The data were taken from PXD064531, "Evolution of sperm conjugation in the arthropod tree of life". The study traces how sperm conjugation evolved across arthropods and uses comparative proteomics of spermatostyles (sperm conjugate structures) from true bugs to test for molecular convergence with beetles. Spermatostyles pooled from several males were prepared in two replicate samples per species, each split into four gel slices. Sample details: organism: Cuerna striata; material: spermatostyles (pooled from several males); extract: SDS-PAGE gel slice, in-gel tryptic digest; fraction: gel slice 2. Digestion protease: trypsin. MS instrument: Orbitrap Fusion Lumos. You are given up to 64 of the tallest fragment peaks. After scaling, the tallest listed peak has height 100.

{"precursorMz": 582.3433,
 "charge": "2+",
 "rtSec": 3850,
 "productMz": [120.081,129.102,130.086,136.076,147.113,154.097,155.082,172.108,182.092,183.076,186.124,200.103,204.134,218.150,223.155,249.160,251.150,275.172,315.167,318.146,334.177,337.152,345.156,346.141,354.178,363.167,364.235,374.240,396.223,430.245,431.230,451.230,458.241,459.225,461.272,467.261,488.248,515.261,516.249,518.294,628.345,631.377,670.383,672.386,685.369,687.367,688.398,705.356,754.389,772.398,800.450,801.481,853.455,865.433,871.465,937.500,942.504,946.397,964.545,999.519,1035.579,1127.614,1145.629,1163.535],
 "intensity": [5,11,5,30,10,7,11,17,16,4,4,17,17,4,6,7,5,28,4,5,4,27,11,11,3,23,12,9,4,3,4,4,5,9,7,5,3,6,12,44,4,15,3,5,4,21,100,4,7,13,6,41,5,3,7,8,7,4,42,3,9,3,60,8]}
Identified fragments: y6 at 687.367; b3 at 364.235; y1-H2O at 129.102; y1 at 147.113; y7 at 800.450; y1-NH3 at 130.086
Plausible peptides:
1. LLHIPDNLTK - fairly confident
Monoisotopic mass: 1162.6710 Da
Intensity explained: 8%
Neutral mass: 1162.672 Da
Residues whose order the peaks leave open: L1-H3, P5-T9